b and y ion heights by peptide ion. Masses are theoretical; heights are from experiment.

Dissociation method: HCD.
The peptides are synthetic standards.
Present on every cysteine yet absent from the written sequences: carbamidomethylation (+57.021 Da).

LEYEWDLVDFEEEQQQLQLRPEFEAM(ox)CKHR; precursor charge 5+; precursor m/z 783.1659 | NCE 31
175.119: 68.1 <y_1>
243.134: 95.7 <b_2>
312.178: 30.4 <y_2>
406.197: 23.2 <b_3>
409.692: 26.1 <y_6++>
530.594: 10.1 <y_12+++>
535.240: 36.2 <b_4>
600.303: 23.2 <y_4>
610.975: 23.2 <y_14+++>
653.661: 20.3 <y_15+++>
660.795: 17.4 <y_10++>
696.347: 15.9 <y_16+++>
721.319: 26.1 <b_5>
738.845: 50.7 <y_11++>
747.339: 13.0 <y_5>
795.387: 43.5 <y_12++>
818.376: 27.5 <y_6>
825.062: 20.3 <y_19+++>
836.346: 79.7 <b_6>
859.417: 100.0 <y_13++>
915.959: 97.1 <y_14++>
949.430: 58.0 <b_7>
979.988: 78.3 <y_15++>
1044.017: 36.2 <y_16++>
1108.047: 27.5 <y_17++>
1163.526: 20.3 <b_9>
1172.568: 13.0 <y_18++>
1237.089: 18.8 <y_19++>

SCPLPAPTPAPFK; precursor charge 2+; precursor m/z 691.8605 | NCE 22
248.070: 86.0 <b_2>
345.123: 14.0 <b_3>
391.234: 6.0 <y_3>
458.207: 64.0 <b_4>
463.261: 35.0 <y_9++>
555.260: 2.0 <b_5>
559.324: 4.0 <y_5>
568.329: 100.0 <y_11++>
626.297: 4.0 <b_6>
648.344: 3.0 <y_12++>
757.424: 9.0 <y_7>
828.461: 2.0 <y_8>
925.514: 82.0 <y_9>
992.487: 2.0 <b_10>
1038.598: 2.0 <y_10>
1135.651: 40.0 <y_11>

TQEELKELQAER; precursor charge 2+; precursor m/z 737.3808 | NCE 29
175.119: 27.0 <y_1>
230.114: 81.0 <b_2>
304.162: 6.0 <y_2>
359.156: 37.0 <b_3>
375.199: 20.0 <y_3>
437.243: 6.0 <y_7++>
488.199: 38.0 <b_4>
493.785: 9.0 <y_8++>
503.257: 25.0 <y_4>
558.306: 9.0 <y_9++>
601.283: 13.0 <b_5>
616.341: 52.0 <y_5>
622.828: 46.0 <y_10++>
686.857: 17.0 <y_11++>
729.378: 5.0 <b_6>
745.384: 100.0 <y_6>
858.420: 13.0 <b_7>
873.479: 92.0 <y_7>
971.504: 6.0 <b_8>
986.563: 58.0 <y_8>
1099.563: 3.0 <b_9>
1115.605: 43.0 <y_9>
1244.648: 76.0 <y_10>
1299.643: 4.0 <b_11>

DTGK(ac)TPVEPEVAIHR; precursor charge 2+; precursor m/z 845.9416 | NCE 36
175.119: 12.0 <y_1>
217.082: 7.0 <b_2>
312.178: 6.0 <y_2>
411.235: 2.0 <y_7++>
425.262: 2.0 <y_3>
444.209: 8.0 <b_4>
496.299: 6.0 <y_4>
545.257: 8.0 <b_5>
595.367: 11.0 <y_5>
821.463: 67.0 <y_7>
950.505: 17.0 <y_8>
1049.574: 8.0 <y_9>
1146.627: 100.0 <y_10>
1247.674: 21.0 <y_11>

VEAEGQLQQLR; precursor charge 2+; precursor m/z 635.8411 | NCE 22
175.119: 23.0 <y_1>
229.118: 77.0 <b_2>
288.203: 20.0 <y_2>
300.155: 35.0 <b_3>
393.235: 1.0 <y_6++>
416.262: 31.0 <y_3>
421.746: 5.0 <y_7++>
429.198: 30.0 <b_4>
486.267: 6.0 <y_8++>
521.786: 100.0 <y_9++>
544.320: 44.0 <y_4>
586.307: 24.0 <y_10++>
614.278: 15.0 <b_6>
657.404: 42.0 <y_5>
727.362: 20.0 <b_7>
785.463: 16.0 <y_6>
842.484: 80.0 <y_7>
855.421: 12.0 <b_8>
971.527: 38.0 <y_8>
983.479: 8.0 <b_9>
1042.564: 84.0 <y_9>
1096.563: 11.0 <b_10>
1171.607: 4.0 <y_10>

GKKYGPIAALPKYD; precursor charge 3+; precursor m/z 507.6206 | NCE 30
134.045: 2.0 <y_1>
186.124: 6.0 <b_2>
261.632: 7.0 <y_4++>
297.108: 12.0 <y_2>
314.219: 2.0 <b_3>
316.182: 7.0 <b_6++>
318.174: 5.0 <y_5++>
372.724: 15.0 <b_7++>
389.211: 11.0 <y_7++>
408.242: 15.0 <b_8++>
425.203: 7.0 <y_3>
443.761: 18.0 <b_9++>
477.282: 2.0 <b_4>
500.303: 10.0 <b_10++>
522.256: 100.0 <y_4>
534.303: 5.0 <b_5>
548.829: 2.0 <b_11++>
612.877: 3.0 <b_12++>
631.356: 4.0 <b_6>
635.340: 18.0 <y_5>
668.369: 6.0 <y_12++>
706.377: 18.0 <y_6>
744.440: 9.0 <b_7>
777.414: 21.0 <y_7>
815.477: 7.0 <b_8>
886.515: 12.0 <b_9>
890.498: 2.0 <y_8>
999.599: 6.0 <b_10>

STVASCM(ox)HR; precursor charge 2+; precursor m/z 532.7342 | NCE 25
175.119: 10.0 <y_1>
189.087: 25.0 <b_2>
288.155: 17.0 <b_3>
359.193: 13.0 <b_4>
389.160: 28.0 <y_6++>
438.694: 83.0 <y_7++>
489.218: 11.0 <y_8++>
619.244: 19.0 <y_4>
706.276: 56.0 <y_5>
777.313: 100.0 <y_6>
876.381: 33.0 <y_7>
890.349: 10.0 <b_8>

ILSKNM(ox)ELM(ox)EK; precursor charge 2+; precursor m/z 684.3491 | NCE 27
147.113: 11.8 <y_1>
227.175: 23.5 <b_2>
276.155: 5.9 <y_2>
423.191: 11.8 <y_3>
527.749: 11.8 <y_8++>
536.275: 5.9 <y_4>
571.265: 100.0 <y_9++>
627.807: 35.3 <y_10++>
926.396: 29.4 <y_7>
1141.523: 29.4 <y_9>

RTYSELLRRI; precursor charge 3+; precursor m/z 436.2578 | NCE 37
132.102: 2.4 <y_1>
222.656: 6.1 <y_3++>
258.156: 18.3 <b_2>
279.198: 63.4 <y_4++>
288.203: 19.5 <y_2>
335.740: 41.5 <y_5++>
400.261: 2.4 <y_6++>
421.219: 46.3 <b_3>
443.777: 8.5 <y_7++>
444.304: 7.3 <y_3>
508.251: 59.8 <b_4>
510.285: 24.4 <b_8++>
525.309: 23.2 <y_8++>
557.388: 4.9 <y_4>
575.833: 31.7 <y_9++>
637.294: 100.0 <b_5>
750.378: 13.4 <b_6>
863.462: 6.1 <b_7>
886.547: 2.4 <y_7>

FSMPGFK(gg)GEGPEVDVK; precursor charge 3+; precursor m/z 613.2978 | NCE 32
147.113: 19.0 <y_1>
235.108: 30.0 <b_2>
246.181: 40.0 <y_2>
343.690: 3.0 <y_6++>
361.208: 14.0 <y_3>
366.148: 1.0 <b_3>
372.200: 3.0 <y_7++>
460.277: 10.0 <y_4>
586.301: 8.0 <y_10++>
589.319: 4.0 <y_5>
659.836: 5.0 <y_11++>
686.372: 11.0 <y_6>
688.346: 4.0 <y_12++>
736.873: 100.0 <y_13++>
743.393: 24.0 <y_7>
802.393: 9.0 <y_14++>
845.909: 1.0 <y_15++>
872.436: 5.0 <y_8>
929.457: 30.0 <y_9>
1095.493: 2.0 <b_9>
1171.595: 5.0 <y_10>
1318.664: 2.0 <y_11>
1375.685: 3.0 <y_12>